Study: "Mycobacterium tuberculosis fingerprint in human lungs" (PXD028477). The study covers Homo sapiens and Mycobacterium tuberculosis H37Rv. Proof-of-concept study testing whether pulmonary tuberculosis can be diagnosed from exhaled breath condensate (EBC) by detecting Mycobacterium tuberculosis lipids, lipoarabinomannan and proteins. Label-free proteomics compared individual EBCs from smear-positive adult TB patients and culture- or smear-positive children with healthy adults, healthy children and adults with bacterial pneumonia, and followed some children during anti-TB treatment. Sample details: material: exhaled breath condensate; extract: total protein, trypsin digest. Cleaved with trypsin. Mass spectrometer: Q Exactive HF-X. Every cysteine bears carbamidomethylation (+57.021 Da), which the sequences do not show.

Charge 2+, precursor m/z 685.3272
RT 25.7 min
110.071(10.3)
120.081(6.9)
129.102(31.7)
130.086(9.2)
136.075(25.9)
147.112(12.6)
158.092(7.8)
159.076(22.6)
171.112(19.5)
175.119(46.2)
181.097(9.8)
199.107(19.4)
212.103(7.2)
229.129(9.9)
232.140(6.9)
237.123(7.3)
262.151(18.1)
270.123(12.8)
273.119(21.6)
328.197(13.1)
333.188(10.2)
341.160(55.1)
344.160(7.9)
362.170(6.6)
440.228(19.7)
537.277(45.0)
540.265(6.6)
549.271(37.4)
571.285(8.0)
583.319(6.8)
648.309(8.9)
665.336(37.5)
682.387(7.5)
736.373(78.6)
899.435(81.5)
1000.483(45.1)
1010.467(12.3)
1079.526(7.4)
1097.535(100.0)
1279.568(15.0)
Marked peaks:
- y1 +R, 175.119
- y2 +G, 232.140
- y3 +T, 333.188
- y5 +GF, 537.277
- y6 +Q, 665.336
- y7 +A, 736.373
- y8 +Y, 899.435
- y9 +T, 1000.483
- y10 +P, 1097.535
- y10++, 549.271
- b2 +TG, 159.076
- b3 +N, 273.119
- y1-NH3, 158.092
- y6-NH3, 648.309
- y10-H2O, 1079.526
- y10-H2O++, 540.265
- int(PT-CO), 171.112
- int(PT-H2O), 181.097
- int(PT), 199.107
- int(NP), 212.103
- int(PTY-H2O), 344.160
- int(PTY), 362.170
- imm(F), 120.081
- imm(Y), 136.075
Likeliest peptide: TGNPTYAQGFTGR
How sure: 99%
PTMs: none
Elemental formula: C59H88N18O20
Theoretical neutral mass: 1368.6422 Da
Precursor mass error: -1.7 ppm
Backbone bonds with an ion: 10 of 12
Observed mass: 1368.640 Da
Stretches of unproven order: T1-G2, G9-F10